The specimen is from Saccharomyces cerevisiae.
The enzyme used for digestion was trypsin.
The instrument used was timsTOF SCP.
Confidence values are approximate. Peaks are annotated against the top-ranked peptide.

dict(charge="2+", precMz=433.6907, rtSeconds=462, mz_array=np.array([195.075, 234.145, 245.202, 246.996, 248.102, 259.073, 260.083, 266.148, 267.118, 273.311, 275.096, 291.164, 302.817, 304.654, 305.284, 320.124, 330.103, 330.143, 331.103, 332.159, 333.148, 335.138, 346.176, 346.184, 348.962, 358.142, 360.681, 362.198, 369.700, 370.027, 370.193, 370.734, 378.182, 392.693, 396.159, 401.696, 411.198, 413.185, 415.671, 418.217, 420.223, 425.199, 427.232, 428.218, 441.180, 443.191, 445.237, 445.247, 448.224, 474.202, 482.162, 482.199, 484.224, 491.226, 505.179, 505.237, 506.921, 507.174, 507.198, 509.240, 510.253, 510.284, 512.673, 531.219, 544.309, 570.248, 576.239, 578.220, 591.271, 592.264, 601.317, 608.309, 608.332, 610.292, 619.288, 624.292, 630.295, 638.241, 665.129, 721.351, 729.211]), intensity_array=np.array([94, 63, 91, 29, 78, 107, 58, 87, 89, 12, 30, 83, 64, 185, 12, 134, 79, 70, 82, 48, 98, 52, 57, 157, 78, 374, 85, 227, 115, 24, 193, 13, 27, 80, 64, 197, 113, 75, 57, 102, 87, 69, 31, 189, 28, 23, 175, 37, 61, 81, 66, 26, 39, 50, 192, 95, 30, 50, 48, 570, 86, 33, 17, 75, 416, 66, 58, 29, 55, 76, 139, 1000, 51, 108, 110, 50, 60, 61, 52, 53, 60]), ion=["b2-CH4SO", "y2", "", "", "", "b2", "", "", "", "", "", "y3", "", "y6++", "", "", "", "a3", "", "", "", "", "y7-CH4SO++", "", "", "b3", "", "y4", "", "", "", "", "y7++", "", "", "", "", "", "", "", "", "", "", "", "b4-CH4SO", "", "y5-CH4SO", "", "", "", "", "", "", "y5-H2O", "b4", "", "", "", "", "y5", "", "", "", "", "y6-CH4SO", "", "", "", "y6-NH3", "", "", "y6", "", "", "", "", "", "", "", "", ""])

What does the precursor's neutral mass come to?
865.367 Da, where the mass equals 2 times (m/z − 1.00728).

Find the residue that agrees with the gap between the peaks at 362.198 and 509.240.
Gap: 147.042 | Match: methionine (M) with oxidation | Residue mass: 147.035

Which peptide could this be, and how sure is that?
(-17.03)-QM(+15.99)VM(+15.99)AGSK (confidence 98%)